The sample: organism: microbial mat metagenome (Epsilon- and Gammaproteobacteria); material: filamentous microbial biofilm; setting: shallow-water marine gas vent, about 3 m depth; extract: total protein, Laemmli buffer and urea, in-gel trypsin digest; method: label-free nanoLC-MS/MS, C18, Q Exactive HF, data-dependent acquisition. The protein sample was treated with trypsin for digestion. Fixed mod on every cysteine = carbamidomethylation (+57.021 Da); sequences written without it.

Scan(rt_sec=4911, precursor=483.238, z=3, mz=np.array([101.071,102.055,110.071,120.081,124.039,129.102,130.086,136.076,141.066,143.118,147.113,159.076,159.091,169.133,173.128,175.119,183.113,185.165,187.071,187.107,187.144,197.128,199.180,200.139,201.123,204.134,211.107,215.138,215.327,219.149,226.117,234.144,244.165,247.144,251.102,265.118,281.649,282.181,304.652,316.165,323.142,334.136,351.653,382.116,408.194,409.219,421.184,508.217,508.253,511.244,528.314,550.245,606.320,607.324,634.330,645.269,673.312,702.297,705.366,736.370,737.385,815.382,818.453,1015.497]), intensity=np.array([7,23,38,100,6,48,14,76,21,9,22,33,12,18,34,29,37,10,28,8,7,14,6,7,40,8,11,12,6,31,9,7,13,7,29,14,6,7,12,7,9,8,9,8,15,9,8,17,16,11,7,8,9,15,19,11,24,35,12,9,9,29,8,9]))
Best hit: GEFVSIIGHSGCGK - confident
Modified residues: only the fixed ones
Formula: C62H98N18O20S
Share of listed intensity explained: 42%
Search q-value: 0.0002
Observed mass: 1446.692 Da
Order not fixed by the main ion series: G1-E2, S5-I6, G11-C12
What each peak is: [(102.06, "Imm-E"), (110.07, "Imm-H"), (120.08, "Imm-F"), (129.10, "y1-H2O"), (130.09, "y1-NH3"), (147.11, "y1"), (159.08, "a2"), (187.07, "b2"), (187.11, "y2-NH3"), (204.13, "y2"), (323.14, "y6^2"), (334.14, "b3"), (351.65, "y7^2"), (408.19, "y8^2"), (421.18, "y4"), (508.22, "y5"), (508.25, "y10^2"), (702.30, "y7"), (815.38, "y8"), (1015.50, "y10")]